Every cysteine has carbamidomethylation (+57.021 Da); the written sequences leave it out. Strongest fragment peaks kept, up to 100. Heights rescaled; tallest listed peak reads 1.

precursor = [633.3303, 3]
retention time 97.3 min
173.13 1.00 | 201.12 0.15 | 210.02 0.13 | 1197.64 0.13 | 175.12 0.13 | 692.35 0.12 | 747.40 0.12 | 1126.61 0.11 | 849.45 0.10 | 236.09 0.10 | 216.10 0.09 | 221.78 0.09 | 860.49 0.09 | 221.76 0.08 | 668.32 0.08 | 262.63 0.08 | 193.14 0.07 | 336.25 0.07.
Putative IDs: {"SLNTVWAEHLSEEVKR": "highly likely, 90%"}
Chemical formula: C83H132N24O27
Error: -0.2 ppm
Backbone bonds with an ion: 7 of 15
Order taken from the database: S1-L2, N3-V5, E8-H9, S11-K15
Ion assignments: a2 (173.13), b2 (201.12), y10 (1197.64), y1 (175.12), y11²⁺ (692.35), y6 (747.40), y9 (1126.61), y14²⁺ (849.45), int. NT (216.10), y7 (860.49)

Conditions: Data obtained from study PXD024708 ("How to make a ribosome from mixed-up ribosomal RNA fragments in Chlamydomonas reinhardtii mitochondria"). Organism of origin: Chlamydomonas reinhardtii. Digest: trypsin. Instrument = Q Exactive.